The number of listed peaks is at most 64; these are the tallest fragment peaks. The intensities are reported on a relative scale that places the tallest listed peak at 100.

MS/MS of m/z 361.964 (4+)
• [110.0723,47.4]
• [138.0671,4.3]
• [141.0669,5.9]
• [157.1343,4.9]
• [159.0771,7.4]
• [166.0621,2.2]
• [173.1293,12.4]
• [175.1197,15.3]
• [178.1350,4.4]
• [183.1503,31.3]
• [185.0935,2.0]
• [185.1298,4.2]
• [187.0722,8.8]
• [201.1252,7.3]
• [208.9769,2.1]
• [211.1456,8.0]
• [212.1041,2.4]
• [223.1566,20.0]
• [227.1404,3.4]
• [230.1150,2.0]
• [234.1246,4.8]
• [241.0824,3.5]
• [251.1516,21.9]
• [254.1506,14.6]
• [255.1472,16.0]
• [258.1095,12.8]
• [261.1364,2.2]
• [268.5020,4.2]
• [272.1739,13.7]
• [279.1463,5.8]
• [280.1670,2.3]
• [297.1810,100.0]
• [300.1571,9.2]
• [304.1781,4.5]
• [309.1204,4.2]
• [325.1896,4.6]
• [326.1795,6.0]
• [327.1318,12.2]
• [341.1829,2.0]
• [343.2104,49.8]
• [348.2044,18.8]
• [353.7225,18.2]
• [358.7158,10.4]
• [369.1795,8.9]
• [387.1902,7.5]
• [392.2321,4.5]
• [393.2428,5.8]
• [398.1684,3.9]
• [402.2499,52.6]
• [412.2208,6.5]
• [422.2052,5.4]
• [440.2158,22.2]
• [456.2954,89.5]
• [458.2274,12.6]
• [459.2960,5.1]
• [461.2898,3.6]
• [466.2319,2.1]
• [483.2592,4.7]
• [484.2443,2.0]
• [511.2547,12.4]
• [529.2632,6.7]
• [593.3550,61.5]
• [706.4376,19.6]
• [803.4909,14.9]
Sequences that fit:
#1 ASLADALPLHIAPR: 99%
Modified residues: none; Formula: C65H109N19O18; Matched intensity: 85%; Bond coverage: 10 of 13; Protein's organism: Homo sapiens; Precursor neutral mass: 1443.827 Da
Peak annotations: {"297.1810": "y5++", "456.2954": "y4", "593.3550": "y5", "402.2499": "y7++", "343.2104": "y3", "110.0723": "imm(H)", "183.1503": "int(LP-CO)", "440.2158": "b5-H2O", "251.1516": "int(LH)", "223.1566": "int(LH-CO)", "706.4376": "y6", "348.2044": "int(PLH)", "353.7225": "y6++", "255.1472": "y2-NH3", "175.1197": "y1", "803.4909": "y7", "254.1506": "b3-H2O", "272.1739": "y2", "258.1095": "int(ADA)", "458.2274": "b5", "511.2547": "b6-H2O", "173.1293": "int(SL-CO)", "300.1571": "int(LAD)", "187.0722": "int(AD)", "211.1456": "int(LP)", "387.1902": "int(SLAD)", "159.0771": "b2", "201.1252": "int(SL)", "529.2632": "b6", "141.0669": "b2-H2O", "157.1343": "int(LA-CO)", "325.1896": "b4-H2O", "268.5020": "y7+++", "185.1298": "int(LA)", "461.2898": "int(LPLH)"}

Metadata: The sample analysed here came from Homo sapiens. Protease used: trypsin. Fragmentation method: HCD.